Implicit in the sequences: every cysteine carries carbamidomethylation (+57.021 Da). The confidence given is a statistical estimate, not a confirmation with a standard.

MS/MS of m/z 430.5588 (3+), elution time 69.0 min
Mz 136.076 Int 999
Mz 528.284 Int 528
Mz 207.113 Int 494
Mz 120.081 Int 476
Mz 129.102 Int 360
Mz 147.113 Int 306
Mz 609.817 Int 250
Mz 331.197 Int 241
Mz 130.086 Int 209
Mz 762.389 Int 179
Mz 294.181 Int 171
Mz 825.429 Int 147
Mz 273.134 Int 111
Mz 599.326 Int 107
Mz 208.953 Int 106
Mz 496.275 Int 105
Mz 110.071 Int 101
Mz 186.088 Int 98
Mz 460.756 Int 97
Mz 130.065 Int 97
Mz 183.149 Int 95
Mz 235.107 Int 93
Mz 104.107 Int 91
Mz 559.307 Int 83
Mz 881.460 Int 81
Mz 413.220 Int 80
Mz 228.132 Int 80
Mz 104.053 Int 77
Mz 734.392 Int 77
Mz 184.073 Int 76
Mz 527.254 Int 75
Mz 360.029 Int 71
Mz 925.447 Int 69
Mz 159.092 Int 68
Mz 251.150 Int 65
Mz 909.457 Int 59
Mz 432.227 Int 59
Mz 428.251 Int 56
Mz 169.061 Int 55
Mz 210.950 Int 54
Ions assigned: y1 +K at 147.113, y2 +F at 294.181, y9(2+) at 528.284, y10(2+) +Y at 609.817, b2 +AY at 235.107, y1-18 at 129.102, y1-17 at 130.086, y4-17 at 527.254, a2 at 207.113, Imm-F at 120.081, Imm-Y at 136.076
Candidate peptides:
  AYARIGNSYFK (confidence 0.90)
Formula: C60H88N16O16 | Calculated monoisotopic mass: 1288.6564 Da | Error: -1.4 ppm | Explained intensity: 60% | Bonds covered: 4 of 10 | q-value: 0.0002 | Taxon: Homo sapiens | Observed mass: 1288.655 Da | Stretches of unproven order: A3-Y9

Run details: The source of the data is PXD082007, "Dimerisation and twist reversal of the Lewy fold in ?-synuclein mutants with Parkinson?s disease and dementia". The biological source of the sample is Homo sapiens. Sample details: material: brain; extract: sarkosyl-insoluble fraction; clinical group: Parkinson's disease; method: label-free LC-MS/MS, Q Exactive Plus. Protein cleavage by trypsin. The data were collected using HCD fragmentation.